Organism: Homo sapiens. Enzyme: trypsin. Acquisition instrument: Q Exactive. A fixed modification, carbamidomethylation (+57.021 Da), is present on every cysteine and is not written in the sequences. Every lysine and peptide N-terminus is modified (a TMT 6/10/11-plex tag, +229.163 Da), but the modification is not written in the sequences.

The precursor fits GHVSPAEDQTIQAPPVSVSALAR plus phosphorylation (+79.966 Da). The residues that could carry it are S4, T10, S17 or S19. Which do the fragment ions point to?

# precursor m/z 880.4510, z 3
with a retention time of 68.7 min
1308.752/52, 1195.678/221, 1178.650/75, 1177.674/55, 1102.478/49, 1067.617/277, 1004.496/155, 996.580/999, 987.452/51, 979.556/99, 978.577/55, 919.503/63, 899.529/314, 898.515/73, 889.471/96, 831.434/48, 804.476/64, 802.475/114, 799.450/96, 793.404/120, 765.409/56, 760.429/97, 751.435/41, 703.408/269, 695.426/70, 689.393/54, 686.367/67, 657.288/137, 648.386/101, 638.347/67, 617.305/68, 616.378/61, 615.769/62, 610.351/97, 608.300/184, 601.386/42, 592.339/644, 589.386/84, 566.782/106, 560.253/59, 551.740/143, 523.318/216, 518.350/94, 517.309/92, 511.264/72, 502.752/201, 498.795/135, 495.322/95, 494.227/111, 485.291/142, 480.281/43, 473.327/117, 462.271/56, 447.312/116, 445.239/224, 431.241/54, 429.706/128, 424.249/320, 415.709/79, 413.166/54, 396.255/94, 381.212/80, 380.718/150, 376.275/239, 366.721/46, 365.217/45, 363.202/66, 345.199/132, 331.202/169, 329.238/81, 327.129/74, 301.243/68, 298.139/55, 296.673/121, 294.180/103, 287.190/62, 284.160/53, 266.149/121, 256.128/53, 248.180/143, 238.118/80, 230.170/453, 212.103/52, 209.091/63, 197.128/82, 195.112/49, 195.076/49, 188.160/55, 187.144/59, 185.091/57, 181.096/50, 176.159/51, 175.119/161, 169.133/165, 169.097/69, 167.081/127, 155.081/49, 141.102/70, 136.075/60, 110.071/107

Answer: S4 (GHVS(ph)PAEDQTIQAPPVSVSALAR). S4 fits b6++ at 429.706, b7++ at 494.227 and b8++ at 551.740; the alternative, T10, fails to. Evidence: y9 at 899.529, y10 at 996.580 and y11 at 1067.617. Fits S4. Does not fit S17. S4 fits y9 at 899.529, y10 at 996.580 and y11 at 1067.617; the alternative, S19, fails to.

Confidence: very strong, 99%
Peak annotations: 110.071 [immonium H], 141.102 [int PA-CO], 169.097 [int PA], 169.133 [int PV-CO], 175.119 [y1], 195.112 [int PP], 197.128 [int PV], 230.170 [cleaved tag], 266.149 [int APP], 284.160 [int PVS], 287.190 [b1], 294.180 [int PPV], 296.673 [b4-H3PO4++], 298.139 [int PAE], 345.199 [b5-H3PO4++], 365.217 [int APPV], 380.718 [b6-H3PO4++], 381.212 [int PPVS], 396.255 [a2], 413.166 [int PAED], 424.249 [b2], 429.706 [b6++], 445.239 [b7-H3PO4++], 480.281 [int PPVSV], 494.227 [b7++], 495.322 [a3], 498.795 [y10++], 502.752 [b8-H3PO4++], 517.309 [y5], 523.318 [b3], 551.740 [b8++], 566.782 [b9-H3PO4++], 592.339 [b4-H3PO4], 615.769 [b9++], 616.378 [y6], 617.305 [b10-H3PO4++], 657.288 [b10-H2O++], 689.393 [b5-H3PO4], 703.408 [y7], 760.429 [b6-H3PO4], 802.475 [y8], 889.471 [b7-H3PO4], 899.529 [y9], 978.577 [y10-H2O], 979.556 [y10-NH3], 987.452 [b7], 996.580 [y10], 1004.496 [b8-H3PO4], 1067.617 [y11], 1102.478 [b8], 1177.674 [y12-H2O], 1178.650 [y12-NH3], 1195.678 [y12], 1308.752 [y13]